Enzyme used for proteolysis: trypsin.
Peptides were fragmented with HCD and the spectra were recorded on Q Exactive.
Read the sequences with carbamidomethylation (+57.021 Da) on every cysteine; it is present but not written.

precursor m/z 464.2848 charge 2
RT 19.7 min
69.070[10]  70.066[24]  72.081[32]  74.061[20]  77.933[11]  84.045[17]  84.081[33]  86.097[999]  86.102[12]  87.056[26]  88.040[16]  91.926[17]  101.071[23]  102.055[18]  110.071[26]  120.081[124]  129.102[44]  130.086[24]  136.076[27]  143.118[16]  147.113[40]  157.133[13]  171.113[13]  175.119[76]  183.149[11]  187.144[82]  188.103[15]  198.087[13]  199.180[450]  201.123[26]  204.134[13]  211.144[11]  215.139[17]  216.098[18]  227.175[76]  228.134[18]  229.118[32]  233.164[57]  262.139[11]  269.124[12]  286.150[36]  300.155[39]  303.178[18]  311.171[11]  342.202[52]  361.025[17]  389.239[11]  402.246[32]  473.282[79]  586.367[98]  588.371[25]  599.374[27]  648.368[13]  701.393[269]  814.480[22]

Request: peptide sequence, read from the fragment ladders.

The precursor has m/z 464.2848 and charge 2+, which gives a neutral mass of 926.555 Da.

y ions, from the C-terminus, starting at water plus a proton (19.018):
y1 175.119: +156.101 = R
y2 303.178: +128.059 = Q
y3 402.246: +99.068 = V
y4 473.282: +71.036 = A
y5 586.367: +113.085 = L/I
y6 701.393: +115.026 = D
y7 814.480: +113.087 = L/I
Gap between the last y ion and the whole peptide (MH+): 113.08 = L/I

b ladder from the N-terminus, baseline proton = 1.007:
b2 227.175: +226.168 = tentatively L/I + L/I
b3 342.202: +115.027 = D

The peptide in the match is LIDLAVQR, at 926.555 Da by calculation. Caveat: nothing in these steps tells L from I.

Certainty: 99%
Interpreted peaks: 175.119 -> y1 +R; 303.178 -> y2 +Q; 402.246 -> y3 +V; 473.282 -> y4 +A; 586.367 -> y5 +L; 701.393 -> y6 +D; 814.480 -> y7 +I; 227.175 -> b2 +LI; 342.202 -> b3 +D; 286.150 -> y2-NH3; 199.180 -> a2; 143.118 -> int AV-CO; 171.113 -> int AV; 201.123 -> int ID-CO; 228.134 -> int VQ; 229.118 -> int ID; 300.155 -> int DLA; 72.081 -> immonium V; 84.045 -> immonium Q-NH3; 86.097 -> immonium L/I; 88.040 -> immonium D; 101.071 -> immonium Q